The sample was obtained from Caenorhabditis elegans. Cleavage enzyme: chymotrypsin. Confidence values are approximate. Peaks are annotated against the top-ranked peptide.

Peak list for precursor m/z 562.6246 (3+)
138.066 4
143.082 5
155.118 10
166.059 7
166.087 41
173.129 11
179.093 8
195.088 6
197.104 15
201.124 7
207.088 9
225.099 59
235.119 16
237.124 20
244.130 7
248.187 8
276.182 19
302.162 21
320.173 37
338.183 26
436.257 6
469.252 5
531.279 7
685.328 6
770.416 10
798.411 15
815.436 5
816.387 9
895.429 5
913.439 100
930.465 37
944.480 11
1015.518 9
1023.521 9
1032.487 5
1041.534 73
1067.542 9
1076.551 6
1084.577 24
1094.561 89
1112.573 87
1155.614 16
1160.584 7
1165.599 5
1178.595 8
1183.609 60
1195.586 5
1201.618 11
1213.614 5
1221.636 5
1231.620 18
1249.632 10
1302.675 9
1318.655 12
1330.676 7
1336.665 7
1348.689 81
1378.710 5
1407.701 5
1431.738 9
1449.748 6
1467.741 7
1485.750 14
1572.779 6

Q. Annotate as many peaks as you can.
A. y1 = 166.087, a2 = 173.129, b2 = 201.124, y2 = 237.124, b3-H2O = 320.173, b3 = 338.183, y4 = 436.257, internal PSQR = 469.252, internal PSQRES = 685.328, y12-H2O = 1330.676, y12 = 1348.689, b12 = 1378.710, b13-H2O = 1431.738, b13 = 1449.748, y13-H2O = 1467.741, y13 = 1485.750, y14 = 1572.779

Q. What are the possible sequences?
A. {"ISHPSQRESLDKAAF": 0.99}